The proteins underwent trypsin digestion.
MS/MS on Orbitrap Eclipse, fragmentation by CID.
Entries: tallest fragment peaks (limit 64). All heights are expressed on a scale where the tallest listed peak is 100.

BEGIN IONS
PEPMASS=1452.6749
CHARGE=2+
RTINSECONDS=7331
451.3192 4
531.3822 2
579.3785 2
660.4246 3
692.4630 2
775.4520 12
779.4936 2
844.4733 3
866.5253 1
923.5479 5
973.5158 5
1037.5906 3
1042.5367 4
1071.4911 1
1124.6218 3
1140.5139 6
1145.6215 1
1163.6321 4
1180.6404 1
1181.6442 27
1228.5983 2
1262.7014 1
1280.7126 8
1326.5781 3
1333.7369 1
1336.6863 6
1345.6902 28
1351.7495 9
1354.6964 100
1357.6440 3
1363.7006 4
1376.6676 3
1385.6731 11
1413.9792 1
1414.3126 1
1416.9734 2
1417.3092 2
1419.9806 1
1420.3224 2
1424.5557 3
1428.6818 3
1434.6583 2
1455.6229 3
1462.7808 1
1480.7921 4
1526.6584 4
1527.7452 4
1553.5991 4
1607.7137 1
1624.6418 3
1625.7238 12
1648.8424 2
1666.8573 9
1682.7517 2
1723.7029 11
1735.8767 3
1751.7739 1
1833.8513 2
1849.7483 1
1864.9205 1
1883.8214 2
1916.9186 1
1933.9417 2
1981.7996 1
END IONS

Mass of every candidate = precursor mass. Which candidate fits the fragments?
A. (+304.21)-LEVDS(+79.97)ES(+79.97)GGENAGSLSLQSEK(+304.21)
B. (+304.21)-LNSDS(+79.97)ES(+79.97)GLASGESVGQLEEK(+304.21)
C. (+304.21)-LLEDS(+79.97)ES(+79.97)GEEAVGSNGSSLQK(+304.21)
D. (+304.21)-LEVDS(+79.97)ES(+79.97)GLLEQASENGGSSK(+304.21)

C
Matched b and y fragment ions: 1 for A, 1 for B, 23 for C and 1 for D.

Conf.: 0.99
Interpreted peaks: y1 = 451.3192, b2 = 531.3822, y2 = 579.3785, b3 = 660.4246, y3 = 692.4630, b4 = 775.4520, y4 = 779.4936, b5-H3PO4 = 844.4733, y5 = 866.5253, y6 = 923.5479, b6-H3PO4 = 973.5158, y7 = 1037.5906, b6 = 1071.4911, y8 = 1124.6218, b7-H3PO4 = 1140.5139, y9-H2O = 1163.6321, y9 = 1181.6442, y10-H2O = 1262.7014, y10 = 1280.7126, b9-H3PO4 = 1326.5781, y11-H2O = 1333.7369, y11 = 1351.7495, b9 = 1424.5557, b10-H3PO4 = 1455.6229, y12-H2O = 1462.7808, y12 = 1480.7921, b11-H3PO4 = 1526.6584, b10 = 1553.5991, b11 = 1624.6418, b12-H3PO4 = 1625.7238, y14-H2O = 1648.8424, y14 = 1666.8573, b13-H3PO4 = 1682.7517, b12 = 1723.7029, y15-H3PO4 = 1735.8767, y15 = 1833.8513, b14-H2O = 1849.7483, y16-H3PO4 = 1864.9205, b15-H3PO4 = 1883.8214, b15 = 1981.7996